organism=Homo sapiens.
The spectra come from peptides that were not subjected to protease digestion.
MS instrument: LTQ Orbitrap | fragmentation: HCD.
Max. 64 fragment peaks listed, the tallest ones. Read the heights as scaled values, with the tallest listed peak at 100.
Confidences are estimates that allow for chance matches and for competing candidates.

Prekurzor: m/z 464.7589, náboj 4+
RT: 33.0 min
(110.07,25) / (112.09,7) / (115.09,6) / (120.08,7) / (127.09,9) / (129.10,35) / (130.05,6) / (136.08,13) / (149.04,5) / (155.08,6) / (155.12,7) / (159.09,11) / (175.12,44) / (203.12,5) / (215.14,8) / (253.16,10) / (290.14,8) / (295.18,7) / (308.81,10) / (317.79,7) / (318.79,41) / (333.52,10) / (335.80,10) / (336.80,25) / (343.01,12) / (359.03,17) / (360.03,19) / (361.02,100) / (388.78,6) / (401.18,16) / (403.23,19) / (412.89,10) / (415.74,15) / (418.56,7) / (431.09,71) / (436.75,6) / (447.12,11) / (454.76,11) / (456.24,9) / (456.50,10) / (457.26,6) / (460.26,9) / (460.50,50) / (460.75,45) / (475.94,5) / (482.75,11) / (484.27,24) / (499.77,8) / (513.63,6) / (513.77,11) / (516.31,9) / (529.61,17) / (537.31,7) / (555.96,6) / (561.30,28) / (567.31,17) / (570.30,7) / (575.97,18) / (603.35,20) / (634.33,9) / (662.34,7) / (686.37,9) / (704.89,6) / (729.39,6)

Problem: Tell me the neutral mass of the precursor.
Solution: It is 1855.006 Da, since (m/z − 1.00728) × 4 gives that value.

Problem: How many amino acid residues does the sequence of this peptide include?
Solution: The peptide has 14 residues.

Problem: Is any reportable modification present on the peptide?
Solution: Nope.

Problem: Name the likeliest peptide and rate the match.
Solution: LRYRNWHARSLLDR
Reliability: 99%

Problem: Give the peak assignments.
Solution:
ion	m/z
imm H	110.07
imm R-NH3	112.09
b2-NH3 2+	127.09
imm Y	136.08
imm W	159.09
y1	175.12
b2-NH3	253.16
y2	290.14
b4 2+	295.18
y3	403.23
y7 2+	415.74
b9 3+	418.56
precursor-H2O 4+	460.26
precursor-NH3 4+	460.50
precursor-NH3 4+ isotope	460.75
y8 2+	484.27
b7 2+	513.77
y4	516.31
y12 3+	529.61
b13 3+	561.30
y5	603.35
y10 2+	634.33
b10-NH3 2+	662.34
b5-NH3	686.37

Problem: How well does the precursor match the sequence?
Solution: Calculation gives m/z 464.7592, hence an error of -0.7 ppm.